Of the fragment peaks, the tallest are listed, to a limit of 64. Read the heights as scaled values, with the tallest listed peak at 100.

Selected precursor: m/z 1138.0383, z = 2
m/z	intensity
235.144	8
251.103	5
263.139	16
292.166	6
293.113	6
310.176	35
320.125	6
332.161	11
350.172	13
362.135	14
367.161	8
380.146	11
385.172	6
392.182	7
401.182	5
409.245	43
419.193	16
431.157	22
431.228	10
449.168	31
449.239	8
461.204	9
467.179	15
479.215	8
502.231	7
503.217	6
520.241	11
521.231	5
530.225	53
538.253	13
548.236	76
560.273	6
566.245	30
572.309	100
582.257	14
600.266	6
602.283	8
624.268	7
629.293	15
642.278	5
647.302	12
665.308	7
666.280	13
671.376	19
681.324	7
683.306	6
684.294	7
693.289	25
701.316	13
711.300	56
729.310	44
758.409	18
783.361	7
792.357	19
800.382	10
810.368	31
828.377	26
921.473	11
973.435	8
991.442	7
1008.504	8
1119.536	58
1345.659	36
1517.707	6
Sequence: LQAQTSEGDPGTEGEEGTITVR
Estimated probability: 0.60
Alternative assignments: another sequence or form - 0.40
Neutral mass: 2274.062 Da
Explained peaks: y7-NH3 = 758.409 | y19-NH3²⁺ = 973.435 | y13 = 1345.659 | y15 = 1517.707

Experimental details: The sample was sourced from Mus musculus. Sample details: strain: EGFP-SSC cell line; material: spermatogonial stem cell lysate; treatment: H3S10ph peptide bait; time: 48 h differentiation co-culture; extract: biotin-streptavidin peptide pull-down, on-bead digest. Protein digestion was performed with trypsin. MS used: Orbitrap Fusion Lumos. Note that fragments of known charge are reported as if singly charged.